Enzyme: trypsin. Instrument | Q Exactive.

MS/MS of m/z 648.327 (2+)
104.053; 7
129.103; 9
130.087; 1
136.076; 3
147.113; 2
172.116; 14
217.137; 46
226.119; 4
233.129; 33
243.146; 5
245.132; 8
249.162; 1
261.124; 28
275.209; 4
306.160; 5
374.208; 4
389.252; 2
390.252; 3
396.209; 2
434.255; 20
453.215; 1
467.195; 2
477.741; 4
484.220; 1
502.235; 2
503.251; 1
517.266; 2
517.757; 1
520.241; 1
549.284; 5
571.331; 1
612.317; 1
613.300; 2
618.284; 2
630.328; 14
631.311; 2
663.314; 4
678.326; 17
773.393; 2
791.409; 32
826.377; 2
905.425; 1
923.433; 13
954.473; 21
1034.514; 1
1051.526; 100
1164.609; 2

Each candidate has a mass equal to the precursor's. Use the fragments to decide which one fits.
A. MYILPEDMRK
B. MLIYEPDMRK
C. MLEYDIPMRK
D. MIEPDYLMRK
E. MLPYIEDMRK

E, namely MLPYIEDMRK.

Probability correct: 99%
Peak labels:
104.053 → immonium M
129.103 → y1-H2O
130.087 → y1-NH3
136.076 → immonium Y
147.113 → y1
217.137 → a2
233.129 → internal PY-CO
245.132 → b2
261.124 → internal PY
374.208 → internal LPY
396.209 → y6++
434.255 → y3
477.741 → y7++
503.251 → internal PYIE
517.266 → y8-H2O++
517.757 → y8-NH3++
549.284 → y4
678.326 → y5
773.393 → y6-H2O
791.409 → y6
954.473 → y7
1051.526 → y8
1164.609 → y9